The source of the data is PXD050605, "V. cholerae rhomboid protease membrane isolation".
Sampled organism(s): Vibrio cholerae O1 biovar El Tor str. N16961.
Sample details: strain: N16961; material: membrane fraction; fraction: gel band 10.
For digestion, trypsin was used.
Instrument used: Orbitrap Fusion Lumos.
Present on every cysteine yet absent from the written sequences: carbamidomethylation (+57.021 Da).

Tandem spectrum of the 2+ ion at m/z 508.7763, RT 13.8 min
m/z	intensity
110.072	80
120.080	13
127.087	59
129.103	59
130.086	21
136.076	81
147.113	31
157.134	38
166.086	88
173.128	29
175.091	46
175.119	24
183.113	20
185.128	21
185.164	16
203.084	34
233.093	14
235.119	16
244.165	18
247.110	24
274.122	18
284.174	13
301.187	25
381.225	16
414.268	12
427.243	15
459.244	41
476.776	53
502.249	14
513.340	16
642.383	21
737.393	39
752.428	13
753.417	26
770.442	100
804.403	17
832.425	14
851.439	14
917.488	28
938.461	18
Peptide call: VM(+15.99)QEVLGPK
Est. probability: 99%
Alternatives: nothing close
PTMs: oxidation on M2
Elemental formula: C44H77N11O14S
Calculated monoisotopic mass: 1015.5372 Da
Matched intensity: 42%
Bond coverage: 8 of 8
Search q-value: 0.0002
From protein: Acyl protein synthase/acyl-CoA reductase RfbN (VC_0251, Q9KV99)
Position in protein: 123-131
Observed mass: 1015.538 Da
Residues the ladder does not order: none
Assigned peaks: y1 147.11 | y2 244.17 | y3 301.19 | y4 414.27 | y5 513.34 | y6 642.38 | y7 770.44 | y8 917.49 | y8++ 459.24 | b2 247.11 | y1-H2O 129.10 | y1-NH3 130.09 | y7-H2O 752.43 | y7-NH3 753.42 | y8-CH4SO++ 427.24 | b2-CH4SO 183.11 | prec-CH4SO++ 476.78